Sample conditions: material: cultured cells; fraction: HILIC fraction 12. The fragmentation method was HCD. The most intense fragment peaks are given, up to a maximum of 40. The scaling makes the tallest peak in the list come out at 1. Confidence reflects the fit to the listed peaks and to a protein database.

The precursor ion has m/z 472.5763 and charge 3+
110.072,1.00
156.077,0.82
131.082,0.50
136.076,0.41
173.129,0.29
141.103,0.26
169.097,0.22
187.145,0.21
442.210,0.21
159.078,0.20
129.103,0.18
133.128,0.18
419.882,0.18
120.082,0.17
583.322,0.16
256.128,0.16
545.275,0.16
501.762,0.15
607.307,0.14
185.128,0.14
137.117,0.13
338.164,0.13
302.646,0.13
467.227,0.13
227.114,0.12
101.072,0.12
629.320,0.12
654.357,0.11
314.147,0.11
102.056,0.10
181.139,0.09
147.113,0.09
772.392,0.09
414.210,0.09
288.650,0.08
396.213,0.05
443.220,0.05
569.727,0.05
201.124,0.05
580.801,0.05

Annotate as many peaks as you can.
[(156.077, "y1"), (227.114, "y2"), (314.147, "y3"), (583.322, "y6"), (654.357, "y7"), (396.213, "y8²⁺"), (501.762, "y10²⁺"), (545.275, "y11²⁺"), (580.801, "y12²⁺"), (629.320, "y13²⁺"), (419.882, "y13³⁺"), (159.078, "b2"), (256.128, "b3"), (131.082, "a2"), (141.103, "int AP-CO"), (169.097, "int AP"), (173.129, "int LS-CO"), (201.124, "int LS"), (467.227, "int PASPN"), (110.072, "imm H")]

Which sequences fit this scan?
1. SAPASPNHAGVLSAH: 99%